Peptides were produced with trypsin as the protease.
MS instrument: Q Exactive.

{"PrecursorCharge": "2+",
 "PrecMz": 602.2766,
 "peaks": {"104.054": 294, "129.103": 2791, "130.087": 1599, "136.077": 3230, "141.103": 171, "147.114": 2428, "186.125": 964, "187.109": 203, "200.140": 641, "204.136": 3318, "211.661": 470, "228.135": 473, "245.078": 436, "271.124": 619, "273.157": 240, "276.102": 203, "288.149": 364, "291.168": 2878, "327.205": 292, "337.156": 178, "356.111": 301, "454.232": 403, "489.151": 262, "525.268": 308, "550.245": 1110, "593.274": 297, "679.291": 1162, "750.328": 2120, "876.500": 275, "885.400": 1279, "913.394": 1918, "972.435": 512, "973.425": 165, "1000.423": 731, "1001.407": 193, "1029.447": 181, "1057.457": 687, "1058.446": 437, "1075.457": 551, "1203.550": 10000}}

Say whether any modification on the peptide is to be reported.
No, none.

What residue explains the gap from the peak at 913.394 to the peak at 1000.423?
Observed difference: 87.029. Matching residue: serine (S). Residue mass: 87.032.

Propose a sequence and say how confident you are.
  MRFDEAYSGK, 0.99

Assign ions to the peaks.
prec = 1203.550, y2 = 204.136, immonium Y = 136.077, y3 = 291.168, y1-H2O = 129.103, y1 = 147.114, b6 = 750.328, b7 = 913.394, y1-NH3 = 130.087, a7 = 885.400, b5 = 679.291, b4 = 550.245, y2-H2O = 186.125, b8 = 1000.423, b9 = 1057.457, b2-NH3 = 271.124, a8 = 972.435, int DE = 245.078, y4 = 454.232, b2 = 288.149, y5 = 525.268, prec-H2O 2+ = 593.274, immonium M = 104.054, y3-H2O = 273.157, y2-NH3 = 187.109, a9 = 1029.447